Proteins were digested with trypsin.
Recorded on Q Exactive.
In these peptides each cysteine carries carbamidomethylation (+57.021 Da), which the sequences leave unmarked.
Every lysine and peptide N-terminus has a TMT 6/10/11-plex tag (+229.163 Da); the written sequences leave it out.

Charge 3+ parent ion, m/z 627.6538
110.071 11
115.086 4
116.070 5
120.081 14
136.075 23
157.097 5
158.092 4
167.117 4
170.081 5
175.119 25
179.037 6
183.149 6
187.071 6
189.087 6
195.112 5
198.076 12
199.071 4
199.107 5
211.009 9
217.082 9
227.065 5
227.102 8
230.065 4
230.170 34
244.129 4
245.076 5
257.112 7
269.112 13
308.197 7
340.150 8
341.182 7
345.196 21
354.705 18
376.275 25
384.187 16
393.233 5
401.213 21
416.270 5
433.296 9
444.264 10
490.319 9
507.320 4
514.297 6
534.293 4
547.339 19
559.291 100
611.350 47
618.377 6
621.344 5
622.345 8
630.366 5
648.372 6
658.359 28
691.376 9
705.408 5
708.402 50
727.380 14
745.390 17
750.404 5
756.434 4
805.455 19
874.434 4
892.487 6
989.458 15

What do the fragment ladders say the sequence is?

With m/z 627.6538 and charge 3+, the precursor has a neutral mass of 1879.940 Da.

The y ions, taken from the C-terminus, build up from water plus a proton (19.018):
y1 175.119: +156.101 = R
y3 401.213: +226.094 = tentatively E + P, order unknown
y4 514.297: +113.084 = L/I
y5 611.350: +97.053 = P
y6 708.402: +97.052 = P
y7 805.455: +97.053 = P
y8 892.487: +87.032 = S
Step from the final y ion to the whole peptide (MH+): 988.46 = a gap, not read here

For the b series, read from the N-terminus and start from a proton (1.007):
b1 345.196: +344.189 = D with the terminal +229.16
b2 444.264: +99.068 = V
b3 559.291: +115.027 = D
b4 658.359: +99.068 = V
b5 745.390: +87.031 = S
b6 874.434: +129.044 = E
b7 989.458: +115.024 = D

Sequence with mass gaps: DVDVSEDSPPPL<226.094>R. Leu and Ile weigh the same, so both are written L.

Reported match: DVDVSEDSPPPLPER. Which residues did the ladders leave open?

The gap of 226.094 is PE, calculated 226.095.
Total: 1879.937 Da calculated, 1879.940 Da from the precursor.

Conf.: 0.99
Fragment annotation:
175.119 y1
401.213 y3
514.297 y4
611.350 y5
708.402 y6
354.705 y6^2
805.455 y7
892.487 y8
345.196 b1
444.264 b2
559.291 b3
658.359 b4
745.390 b5
874.434 b6
989.458 b7
158.092 y1-NH3
384.187 y3-NH3
691.376 y6-NH3
727.380 b5-H2O
416.270 a2
630.366 a4
167.117 int. PP-CO
189.087 int. SE-CO
195.112 int. PP
199.071 int. SE-H2O
199.107 int. PE-CO
217.082 int. SE
227.065 int. ED-H2O
227.102 int. PE
245.076 int. ED
308.197 int. PPL
534.293 int. PPLPE
230.170 tag ion